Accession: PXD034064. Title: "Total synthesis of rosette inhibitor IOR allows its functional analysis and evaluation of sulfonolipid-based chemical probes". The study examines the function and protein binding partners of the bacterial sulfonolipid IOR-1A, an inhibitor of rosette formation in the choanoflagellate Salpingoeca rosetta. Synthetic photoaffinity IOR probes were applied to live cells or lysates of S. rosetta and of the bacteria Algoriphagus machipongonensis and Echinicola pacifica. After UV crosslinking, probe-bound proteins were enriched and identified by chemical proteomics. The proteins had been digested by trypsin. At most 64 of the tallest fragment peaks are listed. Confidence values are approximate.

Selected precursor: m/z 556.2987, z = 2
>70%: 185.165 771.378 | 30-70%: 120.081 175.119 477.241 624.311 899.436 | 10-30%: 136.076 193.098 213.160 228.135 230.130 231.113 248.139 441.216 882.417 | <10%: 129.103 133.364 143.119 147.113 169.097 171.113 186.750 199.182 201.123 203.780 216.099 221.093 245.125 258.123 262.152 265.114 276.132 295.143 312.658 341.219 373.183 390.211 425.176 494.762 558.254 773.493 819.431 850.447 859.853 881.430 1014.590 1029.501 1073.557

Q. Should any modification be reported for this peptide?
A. Negative.

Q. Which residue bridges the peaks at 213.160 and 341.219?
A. With a residue mass of 128.059, glutamine (Q) matches the gap of 128.059.

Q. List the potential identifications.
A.
  LVQFFSQSR, high

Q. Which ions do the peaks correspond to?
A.
120.081 Imm-F
175.119 y1
185.165 a2
213.160 b2
216.099 internal SQ
228.135 internal VQ
245.125 y2-NH3
262.152 y2
295.143 internal FF
312.658 y5++
341.219 b3
373.183 y3-NH3
390.211 y3
441.216 y7-H2O++
477.241 y4
624.311 y5
771.378 y6
850.447 b7
881.430 y7-H2O
882.417 y7-NH3
899.436 y7